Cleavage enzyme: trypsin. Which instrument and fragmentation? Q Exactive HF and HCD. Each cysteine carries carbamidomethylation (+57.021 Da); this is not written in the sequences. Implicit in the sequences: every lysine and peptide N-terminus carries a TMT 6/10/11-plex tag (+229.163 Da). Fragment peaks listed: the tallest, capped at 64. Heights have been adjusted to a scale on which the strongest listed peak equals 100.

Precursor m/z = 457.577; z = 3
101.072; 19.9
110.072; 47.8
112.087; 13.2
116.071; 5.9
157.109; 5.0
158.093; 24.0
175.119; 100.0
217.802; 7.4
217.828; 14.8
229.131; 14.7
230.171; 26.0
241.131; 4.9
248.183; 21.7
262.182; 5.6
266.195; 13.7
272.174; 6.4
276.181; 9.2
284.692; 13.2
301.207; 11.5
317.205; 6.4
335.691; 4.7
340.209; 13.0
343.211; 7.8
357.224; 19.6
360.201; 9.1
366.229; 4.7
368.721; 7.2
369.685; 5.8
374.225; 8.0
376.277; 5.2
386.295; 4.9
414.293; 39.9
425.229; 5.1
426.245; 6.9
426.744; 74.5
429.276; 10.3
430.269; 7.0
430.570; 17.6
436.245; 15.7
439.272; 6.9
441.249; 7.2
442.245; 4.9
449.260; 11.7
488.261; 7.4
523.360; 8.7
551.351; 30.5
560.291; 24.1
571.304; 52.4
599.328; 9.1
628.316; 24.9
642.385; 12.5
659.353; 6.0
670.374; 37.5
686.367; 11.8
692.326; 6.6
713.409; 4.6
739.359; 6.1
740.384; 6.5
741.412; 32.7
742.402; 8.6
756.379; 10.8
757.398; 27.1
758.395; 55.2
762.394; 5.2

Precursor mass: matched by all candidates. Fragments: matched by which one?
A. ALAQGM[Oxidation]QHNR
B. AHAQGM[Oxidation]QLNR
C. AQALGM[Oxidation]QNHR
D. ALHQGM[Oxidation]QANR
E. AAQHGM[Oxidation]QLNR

D; ALHQGM[Oxidation]QANR.

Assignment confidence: 0.99
Interpreted peaks:
175.12	y1
110.07	Imm-H
414.29	b2
551.35	b3
230.17	whole tag
628.32	y6-CH4SO
158.09	y1-NH3
101.07	Imm-Q
436.25	precursor-CH4SO(3+)
112.09	Imm-R-NH3
340.21	b4(2+)
301.21	b1
756.38	y7-CH4SO
276.18	b3(2+)
360.20	y3
523.36	a3
488.26	y4
368.72	b5(2+)
692.33	y6
157.11	y1-H2O
386.30	a2
442.25	b6(2+)